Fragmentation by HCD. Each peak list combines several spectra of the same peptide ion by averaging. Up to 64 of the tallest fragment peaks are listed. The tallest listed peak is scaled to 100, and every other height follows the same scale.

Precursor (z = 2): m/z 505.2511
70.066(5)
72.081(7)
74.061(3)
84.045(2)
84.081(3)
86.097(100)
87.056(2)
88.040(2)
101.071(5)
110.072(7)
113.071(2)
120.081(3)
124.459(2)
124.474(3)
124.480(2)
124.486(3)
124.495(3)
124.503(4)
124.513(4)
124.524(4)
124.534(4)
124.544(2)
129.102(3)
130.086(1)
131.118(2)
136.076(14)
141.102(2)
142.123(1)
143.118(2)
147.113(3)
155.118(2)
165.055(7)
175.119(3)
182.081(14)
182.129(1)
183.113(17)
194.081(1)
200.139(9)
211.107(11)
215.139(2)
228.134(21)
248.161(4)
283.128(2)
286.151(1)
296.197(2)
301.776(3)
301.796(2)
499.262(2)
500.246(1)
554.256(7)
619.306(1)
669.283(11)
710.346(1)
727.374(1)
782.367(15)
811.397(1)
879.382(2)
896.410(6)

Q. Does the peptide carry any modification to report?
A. No modification to report.

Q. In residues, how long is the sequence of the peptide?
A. 8 residues long.

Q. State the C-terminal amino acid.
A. Y (tyrosine).

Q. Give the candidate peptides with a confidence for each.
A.
* LNLDRDTY, probability 99%

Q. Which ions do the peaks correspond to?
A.
ion	m/z
imm T	74.061
imm L/I	86.097
imm N	87.056
imm D	88.040
imm Y	136.076
y1	182.081
a2	200.139
b2-NH3	211.107
b2	228.134
y2	283.128
internal NLDR	499.262
internal LDRD	500.246
y4	554.256
y5	669.283
b6-NH3	710.346
b6	727.374
y6	782.367
b7-NH3	811.397
y7-NH3	879.382
y7	896.410

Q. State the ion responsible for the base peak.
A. The ion imm L/I gives the peak at m/z 86.097; it corresponds to the immonium ion of leucine or isoleucine.